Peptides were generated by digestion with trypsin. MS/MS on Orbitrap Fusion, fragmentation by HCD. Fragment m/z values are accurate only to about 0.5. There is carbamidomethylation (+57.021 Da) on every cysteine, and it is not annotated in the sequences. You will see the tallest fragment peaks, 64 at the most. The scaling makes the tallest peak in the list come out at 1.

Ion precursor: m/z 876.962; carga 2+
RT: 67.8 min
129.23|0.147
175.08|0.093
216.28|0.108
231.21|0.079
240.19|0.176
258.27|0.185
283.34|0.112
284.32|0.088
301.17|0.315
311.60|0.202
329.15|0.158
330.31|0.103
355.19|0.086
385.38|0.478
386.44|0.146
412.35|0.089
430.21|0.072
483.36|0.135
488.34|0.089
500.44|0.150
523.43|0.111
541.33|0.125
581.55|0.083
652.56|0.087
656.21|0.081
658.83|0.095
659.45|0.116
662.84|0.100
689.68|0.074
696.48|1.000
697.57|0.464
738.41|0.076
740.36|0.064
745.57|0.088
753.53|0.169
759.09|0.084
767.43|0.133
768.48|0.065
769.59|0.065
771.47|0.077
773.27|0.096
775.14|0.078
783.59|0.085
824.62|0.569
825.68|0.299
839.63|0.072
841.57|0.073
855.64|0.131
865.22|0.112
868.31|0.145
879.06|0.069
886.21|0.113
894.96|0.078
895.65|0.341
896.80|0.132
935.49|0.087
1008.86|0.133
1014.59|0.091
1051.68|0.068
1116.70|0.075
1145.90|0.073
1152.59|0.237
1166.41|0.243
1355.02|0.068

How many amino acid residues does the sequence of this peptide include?
Length: 18 residues.

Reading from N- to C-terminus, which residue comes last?
Arginine, symbol R.

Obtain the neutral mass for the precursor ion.
1751.909 Da, calculated as (m/z − 1.00728) × 2.

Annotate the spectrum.
240.19 is b3-H2O, 258.27 is b3, 329.15 is b4, 385.38 is y3, 386.44 is y3 iso1, 483.36 is b6-H2O or y4-NH3, 500.44 is y4, 581.55 is y5-H2O, 696.48 is y6, 697.57 is y6 iso1, 745.57 is b8, 767.43 is y7, 768.48 is y7 iso1, 824.62 is y8, 825.68 is y8 iso1, 868.31 is precursor-H2O++, 895.65 is y9, 896.80 is y9 iso1

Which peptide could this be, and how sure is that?
ASVAATEDLAGAPVDPLR, confident